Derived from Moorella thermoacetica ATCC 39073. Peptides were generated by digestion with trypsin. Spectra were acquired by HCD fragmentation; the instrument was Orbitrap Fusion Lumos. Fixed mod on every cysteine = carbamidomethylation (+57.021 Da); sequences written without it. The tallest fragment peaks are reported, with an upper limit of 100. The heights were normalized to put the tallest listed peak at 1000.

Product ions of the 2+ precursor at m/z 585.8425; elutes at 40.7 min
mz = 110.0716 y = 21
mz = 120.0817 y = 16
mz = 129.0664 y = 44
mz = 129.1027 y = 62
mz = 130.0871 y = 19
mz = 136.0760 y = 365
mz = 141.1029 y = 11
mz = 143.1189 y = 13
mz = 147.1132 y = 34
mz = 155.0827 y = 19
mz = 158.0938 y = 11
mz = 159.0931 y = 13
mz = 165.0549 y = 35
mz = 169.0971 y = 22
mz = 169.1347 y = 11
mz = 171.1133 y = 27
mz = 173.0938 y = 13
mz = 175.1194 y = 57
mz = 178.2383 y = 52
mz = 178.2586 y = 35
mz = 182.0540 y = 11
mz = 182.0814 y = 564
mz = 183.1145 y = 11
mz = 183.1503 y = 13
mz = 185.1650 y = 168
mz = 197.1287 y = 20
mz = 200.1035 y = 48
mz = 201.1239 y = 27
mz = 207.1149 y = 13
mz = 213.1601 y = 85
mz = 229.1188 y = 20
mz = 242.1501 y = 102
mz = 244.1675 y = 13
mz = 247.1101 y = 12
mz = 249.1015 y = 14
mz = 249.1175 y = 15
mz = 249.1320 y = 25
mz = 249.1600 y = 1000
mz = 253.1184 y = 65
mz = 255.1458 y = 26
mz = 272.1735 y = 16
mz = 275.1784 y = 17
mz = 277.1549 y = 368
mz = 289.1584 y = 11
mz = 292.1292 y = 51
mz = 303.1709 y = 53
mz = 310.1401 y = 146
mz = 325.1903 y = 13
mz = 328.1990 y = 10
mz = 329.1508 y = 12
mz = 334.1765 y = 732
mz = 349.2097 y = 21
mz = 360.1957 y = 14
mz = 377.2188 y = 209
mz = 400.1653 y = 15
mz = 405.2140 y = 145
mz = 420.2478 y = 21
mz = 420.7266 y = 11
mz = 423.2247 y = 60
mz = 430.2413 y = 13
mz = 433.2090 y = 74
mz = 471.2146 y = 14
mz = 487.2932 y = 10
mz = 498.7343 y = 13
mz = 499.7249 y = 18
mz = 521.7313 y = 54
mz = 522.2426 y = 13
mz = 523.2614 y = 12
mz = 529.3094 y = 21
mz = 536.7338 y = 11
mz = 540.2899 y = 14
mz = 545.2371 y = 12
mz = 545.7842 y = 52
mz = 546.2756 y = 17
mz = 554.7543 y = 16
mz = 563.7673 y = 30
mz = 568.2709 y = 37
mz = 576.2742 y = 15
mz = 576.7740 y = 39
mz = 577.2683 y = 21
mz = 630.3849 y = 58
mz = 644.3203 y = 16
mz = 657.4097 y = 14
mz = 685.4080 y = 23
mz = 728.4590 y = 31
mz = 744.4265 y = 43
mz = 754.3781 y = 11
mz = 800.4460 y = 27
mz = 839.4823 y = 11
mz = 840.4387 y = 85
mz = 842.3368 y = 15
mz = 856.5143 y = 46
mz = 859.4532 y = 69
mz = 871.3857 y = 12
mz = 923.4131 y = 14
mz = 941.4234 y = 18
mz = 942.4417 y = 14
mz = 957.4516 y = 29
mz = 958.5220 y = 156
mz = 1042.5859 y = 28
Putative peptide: VIVDNPIATTK - 90%
Modifications: none
Molecular formula: C52H91N13O17
Theoretical neutral mass: 1169.6656 Da
Error: +4.1 ppm
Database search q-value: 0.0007
Protein: Uncharacterized protein (Moth_0280, Q2RLS5)
Precursor neutral mass: 1169.670 Da
Peak identities: 185.1650 is a(2), 958.5220 is y(9), 213.1601 is b(2), 859.4532 is y(8), 129.1027 is y(1)-H2O, 630.3849 is y(6), 744.4265 is y(7), 147.1132 is y(1), 349.2097 is y(3), 420.2478 is y(4), 130.0871 is y(1)-NH3